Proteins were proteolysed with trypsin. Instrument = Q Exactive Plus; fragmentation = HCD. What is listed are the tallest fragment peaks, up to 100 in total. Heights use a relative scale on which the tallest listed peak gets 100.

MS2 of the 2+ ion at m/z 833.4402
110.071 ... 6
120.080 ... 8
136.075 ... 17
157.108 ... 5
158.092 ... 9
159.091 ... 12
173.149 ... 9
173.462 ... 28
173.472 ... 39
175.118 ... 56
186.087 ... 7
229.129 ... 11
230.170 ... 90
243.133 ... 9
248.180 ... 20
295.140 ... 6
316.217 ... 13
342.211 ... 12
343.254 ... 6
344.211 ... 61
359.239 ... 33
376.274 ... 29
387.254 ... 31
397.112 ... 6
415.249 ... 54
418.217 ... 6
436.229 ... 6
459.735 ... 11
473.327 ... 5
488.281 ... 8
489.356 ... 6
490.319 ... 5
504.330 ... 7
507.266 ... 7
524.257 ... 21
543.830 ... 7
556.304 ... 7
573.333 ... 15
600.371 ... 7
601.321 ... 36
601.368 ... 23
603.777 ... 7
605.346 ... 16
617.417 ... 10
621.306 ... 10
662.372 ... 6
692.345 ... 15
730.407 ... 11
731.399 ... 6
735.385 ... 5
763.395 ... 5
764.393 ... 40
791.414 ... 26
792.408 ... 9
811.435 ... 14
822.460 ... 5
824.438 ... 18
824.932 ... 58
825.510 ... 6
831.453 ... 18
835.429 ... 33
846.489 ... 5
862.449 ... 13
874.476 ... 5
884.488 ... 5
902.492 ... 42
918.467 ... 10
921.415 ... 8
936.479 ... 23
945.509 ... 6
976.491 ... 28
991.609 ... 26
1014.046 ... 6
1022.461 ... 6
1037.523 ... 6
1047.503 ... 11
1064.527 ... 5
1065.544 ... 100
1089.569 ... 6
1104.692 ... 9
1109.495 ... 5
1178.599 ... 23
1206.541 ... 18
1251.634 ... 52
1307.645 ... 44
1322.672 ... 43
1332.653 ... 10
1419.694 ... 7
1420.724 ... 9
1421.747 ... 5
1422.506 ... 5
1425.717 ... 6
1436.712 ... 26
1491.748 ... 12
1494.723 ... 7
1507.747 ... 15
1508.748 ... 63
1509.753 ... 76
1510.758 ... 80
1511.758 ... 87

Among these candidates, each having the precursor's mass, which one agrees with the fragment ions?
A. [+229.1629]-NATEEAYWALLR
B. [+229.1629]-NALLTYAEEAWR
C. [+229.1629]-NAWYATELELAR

Candidate C. The counts of b and y ions that match are 6 for A, 6 for B and 19 for C.

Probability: 99%
Labelled peaks: 1065.544 y9, 230.170 intact tag, 344.211 b1, 824.932 precursor-NH3++, 175.118 y1, 415.249 b2, 1251.634 y10, 1307.645 b9, 1322.672 y11, 902.492 y8, 764.393 b4, 601.321 b3, 359.239 y3, 835.429 b5, 387.254 a2, 1178.599 b8, 936.479 b6, 601.368 y5, 831.453 y7, 824.438 precursor-H2O++, 136.075 Imm-Y, 573.333 a3, 316.217 a1, 159.091 Imm-W, 342.211 y3-NH3, 1047.503 b7-H2O, 229.129 y2-NH3, 730.407 y6, 918.467 b6-H2O, 1420.724 b10, 158.092 y1-NH3, 243.133 internal-EL, 488.281 y4, 884.488 y8-H2O, 157.108 y1-H2O